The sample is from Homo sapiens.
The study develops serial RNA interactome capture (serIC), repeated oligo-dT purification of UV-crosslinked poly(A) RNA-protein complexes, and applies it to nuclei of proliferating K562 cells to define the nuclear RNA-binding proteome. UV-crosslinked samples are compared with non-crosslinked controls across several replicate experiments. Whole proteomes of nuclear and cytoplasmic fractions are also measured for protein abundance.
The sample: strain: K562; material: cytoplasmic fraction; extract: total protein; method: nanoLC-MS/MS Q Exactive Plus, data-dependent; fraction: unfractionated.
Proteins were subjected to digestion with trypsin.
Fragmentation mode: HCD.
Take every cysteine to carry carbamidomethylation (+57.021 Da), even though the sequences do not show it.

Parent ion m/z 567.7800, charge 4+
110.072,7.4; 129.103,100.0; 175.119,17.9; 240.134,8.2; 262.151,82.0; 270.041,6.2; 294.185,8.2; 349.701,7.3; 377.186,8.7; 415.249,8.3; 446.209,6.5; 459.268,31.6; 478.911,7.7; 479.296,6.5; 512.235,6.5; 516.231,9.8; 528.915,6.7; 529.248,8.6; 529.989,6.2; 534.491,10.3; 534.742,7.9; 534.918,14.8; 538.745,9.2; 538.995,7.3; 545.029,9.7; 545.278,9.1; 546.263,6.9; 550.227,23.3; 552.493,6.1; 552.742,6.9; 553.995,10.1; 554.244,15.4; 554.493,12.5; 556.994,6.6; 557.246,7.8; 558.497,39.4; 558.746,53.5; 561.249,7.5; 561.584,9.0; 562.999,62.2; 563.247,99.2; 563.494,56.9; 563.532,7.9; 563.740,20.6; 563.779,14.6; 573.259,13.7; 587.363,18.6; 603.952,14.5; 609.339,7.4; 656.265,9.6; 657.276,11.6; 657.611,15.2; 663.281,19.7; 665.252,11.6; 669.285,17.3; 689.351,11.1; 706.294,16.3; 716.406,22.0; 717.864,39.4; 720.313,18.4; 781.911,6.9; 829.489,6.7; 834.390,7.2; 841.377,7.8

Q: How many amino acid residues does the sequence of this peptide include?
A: Its length is 19 residues.

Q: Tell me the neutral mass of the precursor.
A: Neutral mass: 2267.091 Da; formula: (m/z − 1.00728) × 4.

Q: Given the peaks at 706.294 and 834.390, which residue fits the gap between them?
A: Observed 128.096, residue mass 128.095, matched to lysine (K).

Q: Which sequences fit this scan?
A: SNRSTCKGCMEKIEKGQVR, 99%

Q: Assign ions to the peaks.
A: 717.864 is y12++; 459.268 is y4; 716.406 is y6; 587.363 is y5; 720.313 is b12++; 175.119 is y1; 706.294 is b6; 603.952 is b15+++; 689.351 is y11++; 656.265 is b11++; 561.584 is b14+++ iso1; 415.249 is y7++; 294.185 is y5++; 841.377 is b14++; 478.911 is y12+++; 561.249 is b14+++; 609.339 is y10++; 349.701 is y6-H2O++; 834.390 is b7; 781.911 is y13++; 546.263 is b5; 829.489 is y7; 446.209 is b8++; 479.296 is y8++

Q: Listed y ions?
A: y1, y4, y5, y6, y7, y8, y10, y11, y12 and y13.